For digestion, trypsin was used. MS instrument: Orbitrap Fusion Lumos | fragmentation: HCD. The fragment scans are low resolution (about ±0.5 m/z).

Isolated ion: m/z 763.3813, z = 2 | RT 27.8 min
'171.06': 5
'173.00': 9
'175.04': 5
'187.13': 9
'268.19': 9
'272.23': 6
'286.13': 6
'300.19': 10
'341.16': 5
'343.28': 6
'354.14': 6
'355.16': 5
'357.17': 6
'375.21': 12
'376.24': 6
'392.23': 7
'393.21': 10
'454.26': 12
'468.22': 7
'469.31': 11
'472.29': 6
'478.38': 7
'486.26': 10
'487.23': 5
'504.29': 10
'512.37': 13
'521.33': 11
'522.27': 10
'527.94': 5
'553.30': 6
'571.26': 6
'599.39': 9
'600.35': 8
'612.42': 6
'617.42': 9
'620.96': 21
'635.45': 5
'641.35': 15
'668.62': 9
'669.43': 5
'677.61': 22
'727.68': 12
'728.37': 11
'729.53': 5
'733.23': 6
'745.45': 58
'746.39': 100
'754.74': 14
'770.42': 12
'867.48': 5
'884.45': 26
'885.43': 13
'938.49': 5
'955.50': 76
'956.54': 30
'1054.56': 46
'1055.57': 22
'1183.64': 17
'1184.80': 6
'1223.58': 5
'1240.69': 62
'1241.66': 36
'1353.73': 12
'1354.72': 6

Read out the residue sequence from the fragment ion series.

The precursor at m/z 763.3813, charge 2+, has a neutral mass of 1524.748 Da.

Beginning at water plus a proton (19.018), read the y ions from the C-terminus:
y1 175.04: +156.02 = R
y3 375.21: +200.17 = a gap (could be A + E, or C + P, or L/I + S, or T + V, in either order)
y4 512.37: +137.16 = H
y5 641.35: +128.98 = E
y6 770.42: +129.07 = E
y7 884.45: +114.03 = N
y8 955.50: +71.05 = A
y9 1054.56: +99.06 = V
y10 1183.64: +129.08 = E
y11 1240.69: +57.05 = G
y12 1353.73: +113.04 = L/I
What remains between the final y ion and the whole peptide (MH+)? 172.03 = a gap (could be A + T, or D + G, in either order)

b series | from N-terminus | start H+ (1.007):
b2 173.00: +171.99 = a gap (could be A + T, or D + G, in either order)
b3 286.13: +113.13 = L/I
b4 343.28: +57.15 = G
b5 472.29: +129.01 = E
b6 571.26: +98.97 = V

That gives {171.99}LGEVANEEH{200.17}R; these steps do not settle the rest. I and L are not distinguished.

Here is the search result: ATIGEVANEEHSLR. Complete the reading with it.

171.99: AT, 172.085 by calculation
200.17: SL, 200.116 by calculation
The peptide's calculated mass is 1524.753 Da.

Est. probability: 0.99
Peaks accounted for: y8 955.50; y11 1240.69; y9 1054.56; y11 M+1 1241.66; y8 M+1 956.54; y7 884.45; y12²⁺ 677.61; y9 M+1 1055.57; y11²⁺ 620.96; y10 1183.64; y5 641.35; precursor-H2O²⁺ 754.74; y4 512.37; y3 375.21; y12 1353.73; b5-H2O 454.26; y6 770.42; y8-H2O²⁺ 469.31; b3-H2O 268.19; y12-H2O²⁺ 668.62; b2 173.00; y8²⁺ 478.38; b5 472.29; y12 M+1 1354.72; b6-H2O 553.30; b4 343.28; y10 M+1 1184.80; b3 286.13; b6 571.26; y3-H2O 357.17; y1 175.04; y9²⁺ 527.94; y11-NH3 1223.58; y8-NH3 938.49